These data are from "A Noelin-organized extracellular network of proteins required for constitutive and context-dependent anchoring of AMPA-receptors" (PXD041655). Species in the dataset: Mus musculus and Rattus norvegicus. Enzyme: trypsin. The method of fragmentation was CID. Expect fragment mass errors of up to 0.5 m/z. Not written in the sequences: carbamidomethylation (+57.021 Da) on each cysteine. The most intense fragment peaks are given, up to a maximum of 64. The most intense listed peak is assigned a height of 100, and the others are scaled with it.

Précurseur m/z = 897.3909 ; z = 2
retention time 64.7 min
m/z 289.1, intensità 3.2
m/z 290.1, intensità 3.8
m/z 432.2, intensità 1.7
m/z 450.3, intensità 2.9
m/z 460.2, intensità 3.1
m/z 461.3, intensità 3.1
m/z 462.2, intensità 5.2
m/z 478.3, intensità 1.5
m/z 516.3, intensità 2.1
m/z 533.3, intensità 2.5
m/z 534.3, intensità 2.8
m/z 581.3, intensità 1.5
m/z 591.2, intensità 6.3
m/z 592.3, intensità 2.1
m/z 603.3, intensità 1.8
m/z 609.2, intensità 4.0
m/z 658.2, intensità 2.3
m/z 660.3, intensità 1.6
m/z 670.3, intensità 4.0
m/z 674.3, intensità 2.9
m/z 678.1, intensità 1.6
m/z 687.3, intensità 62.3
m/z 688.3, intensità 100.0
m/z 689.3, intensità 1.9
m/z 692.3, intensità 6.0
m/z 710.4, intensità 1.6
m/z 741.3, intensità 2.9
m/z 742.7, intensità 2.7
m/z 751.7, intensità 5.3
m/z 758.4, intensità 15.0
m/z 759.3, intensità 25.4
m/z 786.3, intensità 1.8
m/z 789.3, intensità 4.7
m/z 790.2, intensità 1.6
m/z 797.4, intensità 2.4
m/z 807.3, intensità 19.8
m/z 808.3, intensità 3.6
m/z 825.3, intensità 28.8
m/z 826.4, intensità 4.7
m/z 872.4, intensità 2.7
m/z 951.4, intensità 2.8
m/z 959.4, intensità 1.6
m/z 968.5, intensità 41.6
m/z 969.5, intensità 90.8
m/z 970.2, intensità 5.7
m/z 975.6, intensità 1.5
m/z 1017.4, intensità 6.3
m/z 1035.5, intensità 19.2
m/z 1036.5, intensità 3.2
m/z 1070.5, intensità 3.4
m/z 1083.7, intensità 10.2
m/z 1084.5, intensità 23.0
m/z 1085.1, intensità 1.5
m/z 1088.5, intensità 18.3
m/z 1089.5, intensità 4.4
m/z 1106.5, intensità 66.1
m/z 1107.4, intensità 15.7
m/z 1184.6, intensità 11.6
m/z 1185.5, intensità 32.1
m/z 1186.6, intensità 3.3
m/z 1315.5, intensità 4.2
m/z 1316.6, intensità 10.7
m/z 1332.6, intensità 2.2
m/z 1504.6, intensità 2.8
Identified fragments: y2 at 290.1, y4 at 462.2, y6 at 688.3, y7 at 759.3, y8 at 872.4, y9 at 969.5, y10 at 1084.5, y11 at 1185.5, y12 at 1316.6, b5 at 609.2, b6 at 710.4, b7 at 825.3, b9 at 1035.5, b10 at 1106.5, b12 at 1332.6, b14 at 1504.6, y6-H2O at 670.3, y7-H2O at 741.3, y9-H2O at 951.4, b4-H2O at 460.2, b6-H2O at 692.3, b7-H2O at 807.3, b9-H2O at 1017.4, b10-H2O at 1088.5, b12-NH3 at 1315.5, a4 at 450.3, a5 at 581.3, a7 at 797.4, y6 isotope at 689.3, b7 isotope at 826.4, b9 isotope at 1036.5, b10-H2O isotope at 1089.5, b10 isotope at 1107.4, y11 isotope at 1186.6
First choice: FGSWMTDPLAPEGDN(+0.98)R
Match probability: 0.98
Alternatives: -
Bond coverage: 9 of 15 | Residues whose order the peaks leave open: F1-W4, P11-E12, G13-D14, N15-R16